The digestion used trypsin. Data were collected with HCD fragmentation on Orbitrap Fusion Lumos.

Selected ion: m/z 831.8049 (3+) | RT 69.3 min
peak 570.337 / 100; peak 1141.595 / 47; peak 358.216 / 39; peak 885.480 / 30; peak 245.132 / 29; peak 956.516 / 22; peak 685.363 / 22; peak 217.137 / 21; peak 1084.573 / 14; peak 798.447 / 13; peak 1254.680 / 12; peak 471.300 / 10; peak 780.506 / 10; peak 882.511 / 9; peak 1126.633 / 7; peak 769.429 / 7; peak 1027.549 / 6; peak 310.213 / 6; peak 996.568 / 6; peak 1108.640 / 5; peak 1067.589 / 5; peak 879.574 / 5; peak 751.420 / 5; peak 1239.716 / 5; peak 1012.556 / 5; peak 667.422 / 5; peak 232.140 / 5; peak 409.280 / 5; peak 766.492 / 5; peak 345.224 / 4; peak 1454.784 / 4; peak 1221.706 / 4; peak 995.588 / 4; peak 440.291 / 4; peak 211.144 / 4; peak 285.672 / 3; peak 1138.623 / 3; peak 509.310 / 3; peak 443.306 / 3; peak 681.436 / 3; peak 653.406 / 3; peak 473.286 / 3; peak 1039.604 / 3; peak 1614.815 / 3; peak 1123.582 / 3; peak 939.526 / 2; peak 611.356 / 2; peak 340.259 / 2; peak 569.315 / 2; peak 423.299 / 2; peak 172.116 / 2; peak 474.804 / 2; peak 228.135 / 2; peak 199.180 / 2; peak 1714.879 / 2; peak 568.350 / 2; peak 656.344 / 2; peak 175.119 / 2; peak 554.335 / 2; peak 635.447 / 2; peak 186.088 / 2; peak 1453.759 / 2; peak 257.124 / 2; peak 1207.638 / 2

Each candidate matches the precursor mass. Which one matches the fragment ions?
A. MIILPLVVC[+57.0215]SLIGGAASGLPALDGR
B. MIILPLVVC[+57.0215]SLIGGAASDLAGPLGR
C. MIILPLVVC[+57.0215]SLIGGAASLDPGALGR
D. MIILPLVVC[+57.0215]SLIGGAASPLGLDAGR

Answer: C

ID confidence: 0.99
Assigned peaks:
| m/z | ion |
|---|---|
| 175.119 | y1 |
| 186.088 | int. GGA |
| 211.144 | int. LP |
| 217.137 | a2 |
| 228.135 | int. IGG |
| 232.140 | y2 |
| 245.132 | b2 |
| 257.124 | int. GGAA |
| 285.672 | y6++ |
| 310.213 | int. PLV |
| 340.259 | int. IIL |
| 345.224 | y3 |
| 358.216 | b3 |
| 409.280 | int. PLVV |
| 423.299 | int. LPLV |
| 443.306 | a4 |
| 471.300 | b4 |
| 473.286 | y5 |
| 568.350 | b5 |
| 569.315 | int. PLVVC[+57.0215] |
| 570.337 | y6 |
| 656.344 | int. PLVVC[+57.0215]S |
| 681.436 | b6 |
| 685.363 | y7 |
| 780.506 | b7 |
| 798.447 | y8 |
| 879.574 | b8 |
| 885.480 | y9 |
| 956.516 | y10 |
| 1027.549 | y11 |
| 1039.604 | b9 |
| 1084.573 | y12 |
| 1123.582 | y13-H2O |
| 1126.633 | b10 |
| 1141.595 | y13 |
| 1221.706 | b11-H2O |
| 1239.716 | b11 |
| 1254.680 | y14 |
| 1454.784 | y16 |
| 1614.815 | y17 |